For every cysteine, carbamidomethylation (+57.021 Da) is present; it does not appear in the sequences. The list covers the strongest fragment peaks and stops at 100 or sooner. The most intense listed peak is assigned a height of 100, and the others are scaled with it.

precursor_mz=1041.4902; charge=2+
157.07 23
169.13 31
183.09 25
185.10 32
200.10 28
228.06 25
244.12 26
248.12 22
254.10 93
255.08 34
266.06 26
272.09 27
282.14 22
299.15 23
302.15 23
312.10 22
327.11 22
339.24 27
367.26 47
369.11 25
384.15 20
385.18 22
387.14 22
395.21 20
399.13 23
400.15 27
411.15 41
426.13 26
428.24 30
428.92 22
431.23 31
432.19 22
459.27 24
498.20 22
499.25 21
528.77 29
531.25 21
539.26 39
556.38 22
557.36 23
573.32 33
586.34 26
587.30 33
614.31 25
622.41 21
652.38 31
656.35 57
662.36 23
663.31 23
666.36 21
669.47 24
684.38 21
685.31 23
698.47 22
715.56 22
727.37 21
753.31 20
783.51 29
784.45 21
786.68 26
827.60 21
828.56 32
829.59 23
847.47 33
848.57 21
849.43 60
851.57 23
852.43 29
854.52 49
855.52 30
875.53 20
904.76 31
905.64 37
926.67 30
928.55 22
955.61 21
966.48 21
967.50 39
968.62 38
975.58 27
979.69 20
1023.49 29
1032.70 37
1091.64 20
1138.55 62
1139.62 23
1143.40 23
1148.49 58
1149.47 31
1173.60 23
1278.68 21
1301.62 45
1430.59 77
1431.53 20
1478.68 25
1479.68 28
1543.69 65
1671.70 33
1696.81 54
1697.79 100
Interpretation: ICHQIEYYFGDFNLPR(+10)
Chance of being right: 99%
Also possible: none in contention
Modifications: a heavy SILAC label on R16 | Mass error: -2.2 ppm | Share of listed intensity explained: 23% | Protein: Lupus La protein (SSB, P05455) | Residues: 17-32 | Organism: Homo sapiens
Assigned peaks: y11 = 1430.59 | y12 = 1543.69 | y9 = 1138.55 | y5 = 656.35 | y10 = 1301.62 | b3 = 411.15 | b4 = 539.26 | precursor-H2O 2+ = 1032.70 | y13 = 1671.70 | y7 = 828.56 | y1 = 185.10 | b5 = 652.38 | y14 2+ = 904.76 | y8 = 975.58 | y9 M+1 = 1139.62 | y2 = 282.14 | y3 = 395.21 | a6 = 753.31 | y11 M+1 = 1431.53

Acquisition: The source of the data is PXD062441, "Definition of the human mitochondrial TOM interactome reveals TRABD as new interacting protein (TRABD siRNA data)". Organism of origin: Homo sapiens. Sample conditions: strain: HEK293 Flp-In T-REx; material: whole cell lysate; medium: SILAC DMEM high glucose with 10% dialyzed FBS; time: 72 h after siRNA transfection; silac mix: TRABD siRNA versus non-targeting siRNA. Peptides were generated by digestion with trypsin. Fragment spectra were generated by HCD and measured on Orbitrap Ascend. The fragment scans are low resolution (about ±0.5 m/z).